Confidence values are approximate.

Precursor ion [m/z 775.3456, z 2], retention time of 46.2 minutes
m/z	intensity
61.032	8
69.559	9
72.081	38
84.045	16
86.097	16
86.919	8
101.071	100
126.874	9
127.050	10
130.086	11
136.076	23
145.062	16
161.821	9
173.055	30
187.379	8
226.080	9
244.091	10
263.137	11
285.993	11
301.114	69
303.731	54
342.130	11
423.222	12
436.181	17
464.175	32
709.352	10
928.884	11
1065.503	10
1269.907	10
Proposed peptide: GDQYVYDGQTFEK
Estimated probability: 90%
Calculated monoisotopic mass: 1548.6733 Da; Error: +2.2 ppm; Backbone bonds with an ion: 5 of 12; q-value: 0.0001; Order not fixed by the main ion series: G1-D2, V5-D7, G8-T10, F11-K13
Fragment assignments: {"72.081": "immonium V", "84.045": "immonium E-H2O", "101.071": "immonium Q", "130.086": "y1-NH3", "136.076": "immonium Y", "145.062": "a2", "173.055": "b2", "244.091": "internal-DQ", "263.137": "internal-YV", "301.114": "b3", "423.222": "y3", "436.181": "a4", "464.175": "b4", "709.352": "y6"}

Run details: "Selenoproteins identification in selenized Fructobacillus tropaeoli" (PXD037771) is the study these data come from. The sample material stems from Fructobacillus tropaeoli. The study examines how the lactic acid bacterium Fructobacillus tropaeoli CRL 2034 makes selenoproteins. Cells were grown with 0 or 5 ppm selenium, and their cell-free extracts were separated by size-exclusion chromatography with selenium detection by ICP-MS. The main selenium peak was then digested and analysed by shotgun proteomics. Sample conditions: strain: CRL 2034; material: cell-free extract; medium: MRSf; time: 24 h growth; extract: size-exclusion chromatography selenium peak fraction, trypsin digest. Peptides were generated by digestion with trypsin. Instrument = Q Exactive HF; fragmentation = HCD.